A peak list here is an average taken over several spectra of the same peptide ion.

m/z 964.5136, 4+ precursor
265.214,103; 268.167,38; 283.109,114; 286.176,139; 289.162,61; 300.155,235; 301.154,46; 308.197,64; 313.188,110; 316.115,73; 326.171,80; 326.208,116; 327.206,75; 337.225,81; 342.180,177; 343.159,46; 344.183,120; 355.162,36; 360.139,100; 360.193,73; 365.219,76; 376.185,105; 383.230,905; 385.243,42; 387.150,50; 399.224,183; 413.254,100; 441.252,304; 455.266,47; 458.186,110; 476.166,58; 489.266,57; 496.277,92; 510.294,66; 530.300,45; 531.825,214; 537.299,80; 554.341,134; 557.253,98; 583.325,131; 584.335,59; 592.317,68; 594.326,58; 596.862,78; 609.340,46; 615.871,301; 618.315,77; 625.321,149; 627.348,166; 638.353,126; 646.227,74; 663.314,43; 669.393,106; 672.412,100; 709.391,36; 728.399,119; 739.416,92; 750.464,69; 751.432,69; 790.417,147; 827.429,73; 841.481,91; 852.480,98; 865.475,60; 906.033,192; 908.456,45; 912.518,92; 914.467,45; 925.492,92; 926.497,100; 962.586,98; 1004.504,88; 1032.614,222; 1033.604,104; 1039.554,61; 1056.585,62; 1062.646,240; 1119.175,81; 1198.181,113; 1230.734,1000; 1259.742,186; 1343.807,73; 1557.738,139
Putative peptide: FIAPDALLASDEQADWLVVDEAAAIPAPLLHQLVSR
Probability: 0.90
Other possibilities: none
PTMs: none | Intensity explained: 32% | Protein: tRNA(Met) cytidine acetyltransferase TmcA (tmcA, P76562) | Residues whose order the peaks leave open: F1-L7, S10-D15, W16-A24, P26-A27, P28-L30, H31-R36
Interpreted peaks:
| m/z | ion |
|---|---|
| 300.155 | internal DAL |
| 301.154 | internal DAL iso1 |
| 316.115 | internal DEA |
| 327.206 | internal AAAI |
| 343.159 | internal EAAA |
| 355.162 | internal APDA |
| 385.243 | internal LLAS |
| 387.150 | internal DEAA |
| 510.294 | internal PDALL |
| 531.825 | y9^2+ |
| 615.871 | y11^2+ |
| 672.412 | y12^2+ |
| 728.399 | b7 |
| 739.416 | y6 |
| 841.481 | b8 |
| 912.518 | b9 |
| 1062.646 | y9 |
| 1198.181 | y22-H2O^2+ |
| 1230.734 | y11 |
| 1343.807 | y12 |
| 1557.738 | b15 |

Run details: Sample origin: Escherichia coli. Fragmentation = HCD.